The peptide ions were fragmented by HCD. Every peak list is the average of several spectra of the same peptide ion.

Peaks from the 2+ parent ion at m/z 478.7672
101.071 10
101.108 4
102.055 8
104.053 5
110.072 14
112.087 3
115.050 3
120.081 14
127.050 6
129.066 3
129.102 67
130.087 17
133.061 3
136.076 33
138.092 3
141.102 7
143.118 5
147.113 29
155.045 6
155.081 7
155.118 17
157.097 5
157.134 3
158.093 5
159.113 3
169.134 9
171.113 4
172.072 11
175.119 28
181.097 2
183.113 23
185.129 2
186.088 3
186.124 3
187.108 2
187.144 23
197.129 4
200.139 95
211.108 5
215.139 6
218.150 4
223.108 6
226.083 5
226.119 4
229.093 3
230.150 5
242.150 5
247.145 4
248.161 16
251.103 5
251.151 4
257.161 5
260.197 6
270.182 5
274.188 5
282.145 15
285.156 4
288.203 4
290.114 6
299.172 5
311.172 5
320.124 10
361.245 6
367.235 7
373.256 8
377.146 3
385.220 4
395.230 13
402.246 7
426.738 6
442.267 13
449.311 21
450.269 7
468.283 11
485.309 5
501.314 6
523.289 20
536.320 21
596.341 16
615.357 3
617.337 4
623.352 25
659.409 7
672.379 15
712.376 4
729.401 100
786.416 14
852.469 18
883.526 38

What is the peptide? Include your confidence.
NLGGNVNIR
Certainty: almost certain
Other contenders: n/a

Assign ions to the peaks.
Imm-R-NH3: 112.087
y1-NH3: 158.093
y1: 175.119
a2: 200.139
b2-NH3: 211.108
int(GGN): 229.093
a3: 257.161
b3: 285.156
y2: 288.203
y3-NH3: 385.220
y3: 402.246
y4: 501.314
y5: 615.357
y6: 672.379
y7-NH3: 712.376
y7: 729.401

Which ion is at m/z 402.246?
The peak at m/z 402.246 is the ion y3, which here means the last 3 residues (NIR), charge 1+.

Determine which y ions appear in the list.
y1, y2, y3, y4, y5, y6 and y7.

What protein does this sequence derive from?
Translocation and assembly module subunit TamB (tamB, P39321), residues 837 to 845.